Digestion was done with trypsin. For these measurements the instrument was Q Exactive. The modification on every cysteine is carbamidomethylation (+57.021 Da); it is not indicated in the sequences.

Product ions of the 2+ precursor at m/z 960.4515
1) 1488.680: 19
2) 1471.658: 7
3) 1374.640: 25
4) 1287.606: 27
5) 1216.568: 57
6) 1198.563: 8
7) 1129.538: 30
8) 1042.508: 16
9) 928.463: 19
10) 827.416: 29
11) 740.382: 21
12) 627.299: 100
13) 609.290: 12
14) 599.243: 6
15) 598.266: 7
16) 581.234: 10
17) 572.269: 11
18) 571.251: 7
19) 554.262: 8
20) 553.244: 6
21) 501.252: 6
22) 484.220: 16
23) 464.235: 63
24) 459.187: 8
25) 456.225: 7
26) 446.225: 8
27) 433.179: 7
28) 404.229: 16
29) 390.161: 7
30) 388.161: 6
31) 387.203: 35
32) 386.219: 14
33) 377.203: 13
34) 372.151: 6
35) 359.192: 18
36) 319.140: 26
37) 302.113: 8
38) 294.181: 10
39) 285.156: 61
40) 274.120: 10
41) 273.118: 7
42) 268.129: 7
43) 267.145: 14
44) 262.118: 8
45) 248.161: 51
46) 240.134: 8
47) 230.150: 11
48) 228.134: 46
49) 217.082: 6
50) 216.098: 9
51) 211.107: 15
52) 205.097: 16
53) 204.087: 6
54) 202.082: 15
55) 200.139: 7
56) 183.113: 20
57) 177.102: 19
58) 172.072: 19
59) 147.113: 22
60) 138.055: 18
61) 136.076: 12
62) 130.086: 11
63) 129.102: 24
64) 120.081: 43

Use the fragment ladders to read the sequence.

A precursor at m/z 960.4515 with charge 2+ means a neutral mass of 1918.888 Da.

The y series is read from the C-terminus and starts from water plus a proton (19.018):
y1 147.113: +128.095 = K
y2 248.161: +101.048 = T
y3 377.203: +129.042 = E
y4 464.235: +87.032 = S
y5 627.299: +163.064 = Y
y6 740.382: +113.083 = L/I
y7 827.416: +87.034 = S
y8 928.463: +101.047 = T
y9 1042.508: +114.045 = N
y10 1129.538: +87.030 = S
y11 1216.568: +87.030 = S
y12 1287.606: +71.038 = A
y13 1374.640: +87.034 = S
y14 1488.680: +114.040 = N
Step from the last y ion to MH+: 431.22 = a gap, not read here

Beginning at a proton (1.007), read the b ions from the N-terminus:
b2 228.134: +227.127 = a gap that could be A + R, or L/I + N, or Q + V
b3 285.156: +57.022 = G

The complement of y 1488.680 lies 147.07 from b 285.156: F

That gives {227.127}GFNSASSNTSLYSETK; these steps do not settle the rest. Each L may be isoleucine.

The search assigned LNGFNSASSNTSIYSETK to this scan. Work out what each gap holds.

- LN: calculated 227.127, observed 227.127
Total: 1918.891 Da calculated, 1918.888 Da from the precursor.

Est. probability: 0.99
Fragment annotation:
Imm-F	120.08
y1-18	129.10
y1-17	130.09
Imm-Y	136.08
y1	147.11
internal-NG	172.07
internal-GF-28	177.10
a2	200.14
internal-NS	202.08
internal-GF	205.10
b2-17	211.11
internal-NT	216.10
internal-SE	217.08
b2	228.13
y2-18	230.15
y2	248.16
internal-FN	262.12
b3-18	267.15
b3-17	268.13
internal-NSA	273.12
b3	285.16
internal-NGF	319.14
y3-18	359.19
y3	377.20
internal-SSNT	390.16
y4-18	446.23
y4	464.24
y5-18	609.29
y5	627.30
y6	740.38
y7	827.42
y8	928.46
y9	1042.51
y10	1129.54
y11-18	1198.56
y11	1216.57
y12	1287.61
y13	1374.64
y14-17	1471.66
y14	1488.68